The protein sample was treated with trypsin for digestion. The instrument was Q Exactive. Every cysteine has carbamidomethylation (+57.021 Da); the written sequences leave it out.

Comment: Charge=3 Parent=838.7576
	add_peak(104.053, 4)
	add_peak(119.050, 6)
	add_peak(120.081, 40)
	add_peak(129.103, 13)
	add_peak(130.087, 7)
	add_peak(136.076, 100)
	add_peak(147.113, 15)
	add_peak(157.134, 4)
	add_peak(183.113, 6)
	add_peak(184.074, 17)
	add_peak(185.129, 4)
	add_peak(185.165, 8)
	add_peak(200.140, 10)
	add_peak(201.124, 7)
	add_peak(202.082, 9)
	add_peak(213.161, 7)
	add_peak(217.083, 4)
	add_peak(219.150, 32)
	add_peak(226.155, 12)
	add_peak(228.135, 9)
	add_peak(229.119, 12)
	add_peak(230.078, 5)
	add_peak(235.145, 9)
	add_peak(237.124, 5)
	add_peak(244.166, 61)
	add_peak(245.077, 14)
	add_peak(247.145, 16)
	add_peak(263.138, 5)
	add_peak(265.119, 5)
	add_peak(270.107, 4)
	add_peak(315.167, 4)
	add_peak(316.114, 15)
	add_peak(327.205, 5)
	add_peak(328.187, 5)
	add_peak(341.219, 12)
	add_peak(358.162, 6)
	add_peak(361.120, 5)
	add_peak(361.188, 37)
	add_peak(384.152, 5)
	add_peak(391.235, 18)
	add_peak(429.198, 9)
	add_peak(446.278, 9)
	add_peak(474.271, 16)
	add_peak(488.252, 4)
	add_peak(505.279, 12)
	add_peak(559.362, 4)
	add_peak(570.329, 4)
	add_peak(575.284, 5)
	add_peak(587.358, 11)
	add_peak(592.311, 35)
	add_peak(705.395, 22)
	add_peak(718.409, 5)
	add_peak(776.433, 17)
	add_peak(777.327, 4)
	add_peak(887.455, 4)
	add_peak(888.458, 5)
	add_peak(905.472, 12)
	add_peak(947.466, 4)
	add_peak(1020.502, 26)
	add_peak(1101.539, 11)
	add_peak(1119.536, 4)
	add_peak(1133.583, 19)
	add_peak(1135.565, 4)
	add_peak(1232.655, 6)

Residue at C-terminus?
The residue is lysine (K).

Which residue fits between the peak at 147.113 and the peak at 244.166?
The observed gap, 97.053, agrees with the residue mass of proline (P), 97.053.

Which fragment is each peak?
147.113: y(1)
244.166: y(2)
391.235: y(3)
505.279: y(4)
592.311: y(5)
705.395: y(6)
776.433: y(7)
905.472: y(8)
1020.502: y(9)
1133.583: y(10)
1232.655: y(11)
247.145: b(2)
361.188: b(3)
474.271: b(4)
587.358: b(5)
947.466: b(8)
129.103: y(1)-H2O
130.087: y(1)-NH3
226.155: y(2)-H2O
488.252: y(4)-NH3
575.284: y(5)-NH3
570.329: b(5)-NH3
1101.539: b(10)-H2O
219.150: a(2)
446.278: a(4)
559.362: a(5)
157.134: internal-AL-CO
183.113: internal-LS-H2O
184.074: internal-SN-H2O
185.129: internal-AL
185.165: internal-VL-CO
200.140: internal-NL-CO
201.124: internal-LS
202.082: internal-SN
213.161: internal-VL
217.083: internal-DE-CO
228.135: internal-NL
229.119: internal-LD
230.078: internal-ND
235.145: internal-YV-CO
237.124: internal-TY-CO
245.077: internal-DE
263.138: internal-YV
265.119: internal-TY
315.167: internal-LSN
316.114: internal-DEA
327.205: internal-VNL
328.187: internal-VLD
341.219: internal-NLL
358.162: internal-LDE
361.120: internal-MND
429.198: internal-LDEA
104.053: M immonium
120.081: F immonium
136.076: Y immonium

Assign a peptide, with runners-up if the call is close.
#1 FVNLLMNDATYVLDEALSNFPK - 0.99

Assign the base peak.
m/z 136.076 is assigned as Y immonium, that is, the immonium ion of tyrosine.